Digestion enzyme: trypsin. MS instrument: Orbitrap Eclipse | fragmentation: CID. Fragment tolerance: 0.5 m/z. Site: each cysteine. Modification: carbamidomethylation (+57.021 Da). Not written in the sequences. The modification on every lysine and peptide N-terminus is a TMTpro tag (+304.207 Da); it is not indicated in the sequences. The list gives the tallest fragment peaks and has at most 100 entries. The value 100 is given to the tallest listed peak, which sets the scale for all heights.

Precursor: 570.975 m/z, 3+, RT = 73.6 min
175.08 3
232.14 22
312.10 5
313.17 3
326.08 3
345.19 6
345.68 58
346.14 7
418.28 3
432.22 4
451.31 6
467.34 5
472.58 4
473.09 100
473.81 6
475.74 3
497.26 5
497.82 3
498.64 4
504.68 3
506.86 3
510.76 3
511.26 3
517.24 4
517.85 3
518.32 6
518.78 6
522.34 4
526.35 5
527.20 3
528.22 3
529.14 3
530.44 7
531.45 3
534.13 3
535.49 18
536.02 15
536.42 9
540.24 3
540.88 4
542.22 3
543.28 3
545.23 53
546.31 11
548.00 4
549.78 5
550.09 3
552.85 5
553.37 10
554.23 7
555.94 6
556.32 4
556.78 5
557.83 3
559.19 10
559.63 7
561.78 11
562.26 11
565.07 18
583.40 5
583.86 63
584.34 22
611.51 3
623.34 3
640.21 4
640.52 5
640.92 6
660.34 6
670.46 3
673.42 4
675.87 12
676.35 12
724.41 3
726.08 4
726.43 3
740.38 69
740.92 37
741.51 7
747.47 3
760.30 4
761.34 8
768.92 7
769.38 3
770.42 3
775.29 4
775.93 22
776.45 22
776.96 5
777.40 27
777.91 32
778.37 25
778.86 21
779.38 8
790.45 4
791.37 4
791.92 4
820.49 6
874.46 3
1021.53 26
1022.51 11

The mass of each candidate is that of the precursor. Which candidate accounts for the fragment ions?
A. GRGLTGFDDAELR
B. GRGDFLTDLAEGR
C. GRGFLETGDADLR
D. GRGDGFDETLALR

Answer: B
b and y ion matches: 5 for A, 18 for B, 7 for C and 9 for D.

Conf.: almost certain
Interpreted peaks:
| m/z | ion |
|---|---|
| 175.08 | y1 |
| 232.14 | y2 |
| 345.68 | b4^2 |
| 432.22 | y4 |
| 518.32 | b2 |
| 545.23 | y5 |
| 546.31 | y5 13C |
| 565.07 | precursor-H2O^3 |
| 583.86 | b8^2 |
| 660.34 | y6 |
| 676.35 | b10^2 |
| 740.38 | b11^2 |
| 761.34 | y7 |
| 874.46 | y8 |
| 1021.53 | y9 |
| 1022.51 | y9 13C |